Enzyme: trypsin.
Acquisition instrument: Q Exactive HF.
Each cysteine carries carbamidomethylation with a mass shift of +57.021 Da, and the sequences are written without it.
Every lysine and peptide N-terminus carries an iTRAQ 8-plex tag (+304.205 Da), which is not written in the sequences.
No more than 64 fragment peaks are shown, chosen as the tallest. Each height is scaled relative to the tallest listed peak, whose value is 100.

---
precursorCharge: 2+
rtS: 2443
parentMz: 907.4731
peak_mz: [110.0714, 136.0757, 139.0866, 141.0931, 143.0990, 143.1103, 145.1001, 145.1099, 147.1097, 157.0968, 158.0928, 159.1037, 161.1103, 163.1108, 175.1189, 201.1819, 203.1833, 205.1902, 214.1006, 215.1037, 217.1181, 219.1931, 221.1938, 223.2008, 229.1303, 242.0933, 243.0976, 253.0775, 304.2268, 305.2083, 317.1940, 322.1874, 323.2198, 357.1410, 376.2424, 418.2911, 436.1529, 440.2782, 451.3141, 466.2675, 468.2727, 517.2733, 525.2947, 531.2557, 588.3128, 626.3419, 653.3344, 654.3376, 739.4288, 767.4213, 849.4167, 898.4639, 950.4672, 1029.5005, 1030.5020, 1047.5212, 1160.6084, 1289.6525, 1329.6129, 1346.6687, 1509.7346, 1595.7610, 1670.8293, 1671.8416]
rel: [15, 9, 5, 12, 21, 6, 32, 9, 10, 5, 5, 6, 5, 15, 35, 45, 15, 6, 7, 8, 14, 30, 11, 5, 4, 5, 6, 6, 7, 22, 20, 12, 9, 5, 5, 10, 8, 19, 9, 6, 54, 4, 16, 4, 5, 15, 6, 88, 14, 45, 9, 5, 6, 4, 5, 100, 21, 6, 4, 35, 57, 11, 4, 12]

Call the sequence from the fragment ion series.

Converting the precursor at m/z 907.4731 (2+) to neutral mass gives 1812.932 Da.

Reading from the C-terminal end, the y series starts at water plus a proton (19.018):
y1 175.1189: +156.1011 = R
y3 317.1940: +142.0751 = a gap consistent with A + A
y5 517.2733: +200.0793 = a mass that would fit A + E
y6 588.3128: +71.0395 = A
y 849.4167: +261.1039 = a mass that would fit F + N
y 950.4672: +101.0505 = T
y 1047.5212: +97.0540 = P
y 1160.6084: +113.0872 = L/I
y 1289.6525: +129.0441 = E
y 1346.6687: +57.0162 = G
From the last y ion up to MH+: 467.27 = Y with the terminal +304.21

Reading the b ions from the N-terminus, with a proton (1.007) as the start:
b1 468.2727: +467.2654 = Y with the terminal +304.21
b2 525.2947: +57.0220 = G
b3 654.3376: +129.0429 = E
b4 767.4213: +113.0837 = L/I

Partial sequence: YGELPT<261.1039>A<200.0793><142.0751>R. Any L could be I.

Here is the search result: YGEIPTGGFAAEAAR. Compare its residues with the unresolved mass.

261.1039: GGF, 261.111 by calculation
200.0793: AE, 200.080 by calculation
142.0751: AA, 142.074 by calculation
Whole peptide: calculated 1812.931 Da, measured 1812.932.

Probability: 99%
Ion assignments: [(175.1189, "y1"), (317.1940, "y3"), (517.2733, "y5"), (588.3128, "y6"), (849.4167, "y9"), (950.4672, "y10"), (1047.5212, "y11"), (1160.6084, "y12"), (1289.6525, "y13"), (1346.6687, "y14"), (468.2727, "b1"), (525.2947, "b2"), (654.3376, "b3"), (767.4213, "b4"), (158.0928, "y1-NH3"), (229.1303, "y2-NH3"), (1029.5005, "y11-H2O"), (1030.5020, "y11-NH3"), (440.2782, "a1"), (626.3419, "a3"), (739.4288, "a4"), (898.4639, "prec-H2O++"), (531.2557, "PTGGFA internal"), (136.0757, "imm(Y)")]